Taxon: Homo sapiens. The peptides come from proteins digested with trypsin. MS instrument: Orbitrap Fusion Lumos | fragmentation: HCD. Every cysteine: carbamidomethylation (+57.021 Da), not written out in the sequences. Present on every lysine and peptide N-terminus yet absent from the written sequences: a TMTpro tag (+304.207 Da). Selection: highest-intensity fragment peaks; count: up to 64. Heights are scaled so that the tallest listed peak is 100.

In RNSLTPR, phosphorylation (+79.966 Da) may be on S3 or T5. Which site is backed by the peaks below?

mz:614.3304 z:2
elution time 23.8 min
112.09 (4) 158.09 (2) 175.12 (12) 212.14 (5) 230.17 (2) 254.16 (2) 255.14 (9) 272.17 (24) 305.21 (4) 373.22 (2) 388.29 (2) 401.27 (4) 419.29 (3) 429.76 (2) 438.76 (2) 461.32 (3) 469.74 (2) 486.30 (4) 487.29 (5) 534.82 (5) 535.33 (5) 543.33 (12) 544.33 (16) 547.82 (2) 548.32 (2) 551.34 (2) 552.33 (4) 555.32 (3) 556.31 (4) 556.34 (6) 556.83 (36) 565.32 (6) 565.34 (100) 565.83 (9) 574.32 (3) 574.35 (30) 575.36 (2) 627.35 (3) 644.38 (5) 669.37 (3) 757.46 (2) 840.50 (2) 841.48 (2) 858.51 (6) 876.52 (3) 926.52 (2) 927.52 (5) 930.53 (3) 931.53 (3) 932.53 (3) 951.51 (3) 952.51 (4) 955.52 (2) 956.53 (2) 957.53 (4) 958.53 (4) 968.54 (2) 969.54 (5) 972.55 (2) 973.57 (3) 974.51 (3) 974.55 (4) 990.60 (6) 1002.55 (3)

Ion evidence (y3 at 373.22 and y4 at 486.30) fits S3, not T5. Position of the modification: S3. Written out: RNS[Phospho]LTPR.

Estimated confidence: 0.99
Annotated peaks: 112.09 (Imm-R-NH3), 158.09 (y1-NH3), 175.12 (y1), 254.16 (y2-H2O), 255.14 (y2-NH3), 272.17 (y2), 305.21 (cleaved tag), 373.22 (y3), 429.76 (b5-H3PO4^2), 461.32 (b1), 469.74 (b5-H2O^2), 486.30 (y4), 555.32 (y5-H3PO4), 565.34 (precursor-H3PO4^2), 575.36 (b2), 644.38 (b3-H3PO4), 669.37 (y6-H3PO4), 757.46 (b4-H3PO4), 858.51 (b5-H3PO4)